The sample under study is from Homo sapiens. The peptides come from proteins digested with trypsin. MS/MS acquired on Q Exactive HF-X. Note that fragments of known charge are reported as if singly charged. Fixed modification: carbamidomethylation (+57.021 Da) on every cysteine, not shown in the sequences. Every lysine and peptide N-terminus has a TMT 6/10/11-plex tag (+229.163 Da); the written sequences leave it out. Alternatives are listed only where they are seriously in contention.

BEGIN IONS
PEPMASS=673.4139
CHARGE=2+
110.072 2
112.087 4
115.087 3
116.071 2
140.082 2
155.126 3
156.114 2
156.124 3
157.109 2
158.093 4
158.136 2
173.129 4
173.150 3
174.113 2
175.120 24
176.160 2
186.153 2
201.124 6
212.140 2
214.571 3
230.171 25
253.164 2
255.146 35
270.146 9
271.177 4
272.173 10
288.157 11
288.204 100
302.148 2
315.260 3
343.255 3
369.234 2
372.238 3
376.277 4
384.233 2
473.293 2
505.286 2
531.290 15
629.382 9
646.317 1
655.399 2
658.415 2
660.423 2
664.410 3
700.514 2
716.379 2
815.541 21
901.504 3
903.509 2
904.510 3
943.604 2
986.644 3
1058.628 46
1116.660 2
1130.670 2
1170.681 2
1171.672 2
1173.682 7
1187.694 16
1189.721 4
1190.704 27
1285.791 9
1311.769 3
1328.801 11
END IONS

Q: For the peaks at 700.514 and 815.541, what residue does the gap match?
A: The gap amounts to 115.027; the matching residue is aspartate (D) at residue mass 115.027.

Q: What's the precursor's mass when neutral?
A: 1344.813 Da, the result of (m/z minus 1.00728) times 2.

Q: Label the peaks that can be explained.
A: 175.120 y1, 288.204 y2, 531.290 y4, 646.317 y5, 343.255 b1, 700.514 b2, 815.541 b3, 943.604 b4, 1058.628 b5, 157.109 y1-H2O, 158.093 y1-NH3, 271.177 y2-NH3, 315.260 a1, 664.410 precursor-H2O 2+, 473.293 KD internal, 716.379 KDQD internal, 112.087 R-NH3 immonium, 230.171 tag ion

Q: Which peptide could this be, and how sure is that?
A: LKDQDLR (0.99)

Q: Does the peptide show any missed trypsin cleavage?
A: The number of missed sites is 1: after K2.

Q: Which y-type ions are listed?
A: y1, y2, y4 and y5.